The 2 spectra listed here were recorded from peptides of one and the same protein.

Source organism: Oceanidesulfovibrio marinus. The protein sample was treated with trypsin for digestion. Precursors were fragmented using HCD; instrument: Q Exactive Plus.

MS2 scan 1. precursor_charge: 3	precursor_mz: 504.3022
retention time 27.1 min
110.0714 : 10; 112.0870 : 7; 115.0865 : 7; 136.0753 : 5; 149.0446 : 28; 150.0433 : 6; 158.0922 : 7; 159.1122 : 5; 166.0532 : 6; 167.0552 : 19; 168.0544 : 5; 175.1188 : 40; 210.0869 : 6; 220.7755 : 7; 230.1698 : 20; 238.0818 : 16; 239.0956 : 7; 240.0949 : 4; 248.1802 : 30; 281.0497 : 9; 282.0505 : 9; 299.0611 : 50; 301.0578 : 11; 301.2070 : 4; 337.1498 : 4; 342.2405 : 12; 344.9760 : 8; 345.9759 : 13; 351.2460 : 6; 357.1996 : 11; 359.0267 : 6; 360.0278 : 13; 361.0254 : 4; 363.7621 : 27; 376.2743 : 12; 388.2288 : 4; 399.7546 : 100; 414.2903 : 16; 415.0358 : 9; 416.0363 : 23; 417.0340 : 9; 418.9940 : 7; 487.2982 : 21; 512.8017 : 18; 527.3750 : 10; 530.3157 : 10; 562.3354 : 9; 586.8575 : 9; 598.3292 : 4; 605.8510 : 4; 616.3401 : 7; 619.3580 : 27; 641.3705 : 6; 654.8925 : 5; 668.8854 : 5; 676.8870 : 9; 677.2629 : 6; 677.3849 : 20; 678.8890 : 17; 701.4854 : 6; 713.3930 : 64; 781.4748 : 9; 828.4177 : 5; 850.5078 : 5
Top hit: [TMT6plex]-ALLRDPEVNVR
Certainty: confident
Peaks accounted for: 175.12 (y1 +R) | 388.23 (y3 +NV) | 487.30 (y4 +V) | 616.34 (y5 +E) | 713.39 (y6 +P) | 357.20 (y6(2+)) | 828.42 (y7 +D) | 605.85 (y10(2+) +LLR) | 301.21 (b1 +[TMT6plex]-A) | 414.29 (b2 +L) | 527.38 (b3 +L) | 342.24 (b4(2+) +R) | 399.75 (b5(2+) +D) | 512.80 (b7(2+) +PE) | 562.34 (b8(2+) +V) | 619.36 (b9(2+) +N) | 668.89 (b10(2+) +V) | 158.09 (y1-NH3) | 598.33 (y5-H2O) | 781.47 (b5-NH3) | 112.09 (imm. R-NH3) | 230.17 (intact tag)

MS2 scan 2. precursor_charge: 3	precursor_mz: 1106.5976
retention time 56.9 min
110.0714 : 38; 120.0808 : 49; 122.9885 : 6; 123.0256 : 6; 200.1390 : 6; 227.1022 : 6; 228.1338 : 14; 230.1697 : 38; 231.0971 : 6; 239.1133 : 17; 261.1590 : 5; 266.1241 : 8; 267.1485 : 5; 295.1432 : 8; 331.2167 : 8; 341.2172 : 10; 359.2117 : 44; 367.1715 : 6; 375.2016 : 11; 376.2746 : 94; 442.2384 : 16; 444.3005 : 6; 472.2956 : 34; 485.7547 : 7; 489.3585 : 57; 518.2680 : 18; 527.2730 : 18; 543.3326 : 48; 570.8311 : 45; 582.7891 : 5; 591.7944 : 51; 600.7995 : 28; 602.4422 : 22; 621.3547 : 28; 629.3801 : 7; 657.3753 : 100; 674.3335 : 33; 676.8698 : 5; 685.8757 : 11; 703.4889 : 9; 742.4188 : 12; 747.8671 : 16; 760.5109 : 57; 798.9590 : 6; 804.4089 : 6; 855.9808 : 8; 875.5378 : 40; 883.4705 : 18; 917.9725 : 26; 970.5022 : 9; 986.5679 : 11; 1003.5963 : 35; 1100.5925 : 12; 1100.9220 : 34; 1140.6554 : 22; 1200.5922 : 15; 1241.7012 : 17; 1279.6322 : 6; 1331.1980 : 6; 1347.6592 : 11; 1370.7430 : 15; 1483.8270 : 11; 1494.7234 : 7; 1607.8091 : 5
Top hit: [TMT6plex]-ELANPESTEFFLNLLETHQDGTILK[TMT6plex]
Certainty: confident
Peaks accounted for: 376.27 (y1 +K[TMT6plex]) | 489.36 (y2 +L) | 602.44 (y3 +I) | 703.49 (y4 +T) | 760.51 (y5 +G) | 875.54 (y6 +D) | 1003.60 (y7 +Q) | 1140.66 (y8 +H) | 570.83 (y8(2+)) | 1241.70 (y9 +T) | 621.35 (y9(2+)) | 1370.74 (y10 +E) | 685.88 (y10(2+)) | 1483.83 (y11 +L) | 742.42 (y11(2+)) | 798.96 (y12(2+) +L) | 855.98 (y13(2+) +N) | 1331.20 (y21(2+)) | 359.21 (b1 +[TMT6plex]-E) | 472.30 (b2 +L) | 543.33 (b3 +A) | 657.38 (b4 +N) | 883.47 (b6 +PE) | 970.50 (b7 +S) | 1200.59 (b9 +TE) | 1347.66 (b10 +F) | 1494.72 (b11 +F) | 1607.81 (b12 +L) | 1279.63 (b20(2+)) | 986.57 (y7-NH3) | 676.87 (y10-H2O(2+)) | 331.22 (a1) | 444.30 (a2) | 629.38 (a4) | 1100.59 (parent-H2O(3+)) | 1100.92 (parent-NH3(3+)) | 200.14 (internal-LN-CO) | 227.10 (internal-PE) | 228.13 (internal-LN) | 231.10 (internal-TE) | 239.11 (internal-TH) | 261.16 (internal-FL) | 266.12 (internal-HQ) | 267.15 (internal-FF-CO) | 295.14 (internal-FF) | 341.22 (internal-LNL) | 367.17 (internal-THQ) | 375.20 (internal-FLN) | 110.07 (imm. H) | 120.08 (imm. F) | 230.17 (intact tag)

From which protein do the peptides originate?
HEAT repeat domain-containing protein (DQK91_12870, A0A6P1ZFV3).

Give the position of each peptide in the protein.
ALLRDPEVNVR (133-143), ELANPESTEFFLNLLETHQDGTILK (381-405).

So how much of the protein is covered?
Coverage = 36/639 residues = 6%.